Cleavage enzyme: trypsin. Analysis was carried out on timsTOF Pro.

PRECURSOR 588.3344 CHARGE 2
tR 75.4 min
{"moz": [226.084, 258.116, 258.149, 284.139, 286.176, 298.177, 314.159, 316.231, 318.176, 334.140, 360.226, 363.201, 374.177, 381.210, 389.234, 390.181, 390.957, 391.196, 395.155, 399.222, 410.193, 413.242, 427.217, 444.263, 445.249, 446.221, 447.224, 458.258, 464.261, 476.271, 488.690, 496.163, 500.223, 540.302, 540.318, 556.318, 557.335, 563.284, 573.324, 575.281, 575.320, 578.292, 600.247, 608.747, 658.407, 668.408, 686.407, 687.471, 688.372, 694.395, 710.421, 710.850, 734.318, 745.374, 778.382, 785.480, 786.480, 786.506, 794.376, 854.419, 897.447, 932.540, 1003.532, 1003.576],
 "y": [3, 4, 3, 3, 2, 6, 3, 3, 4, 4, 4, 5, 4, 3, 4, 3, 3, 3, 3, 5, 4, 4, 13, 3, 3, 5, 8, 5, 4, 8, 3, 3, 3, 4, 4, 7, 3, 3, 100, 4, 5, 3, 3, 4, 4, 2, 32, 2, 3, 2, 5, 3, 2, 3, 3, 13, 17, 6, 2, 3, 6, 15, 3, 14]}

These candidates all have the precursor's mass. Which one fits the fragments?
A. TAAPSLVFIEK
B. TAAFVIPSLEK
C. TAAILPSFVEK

Choice B (TAAFVIPSLEK).

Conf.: 99%
Interpreted peaks: 258.149: y2-H2O+; 298.177: internal IPS; 360.226: internal FVI; 363.201: a4+; 389.234: y3+; 391.196: b4+; 427.217: internal PSLE; 458.258: y4-H2O+; 476.271: y4+; 573.324: y5+; 686.407: y6+; 785.480: y7+; 932.540: y8+; 1003.576: y9+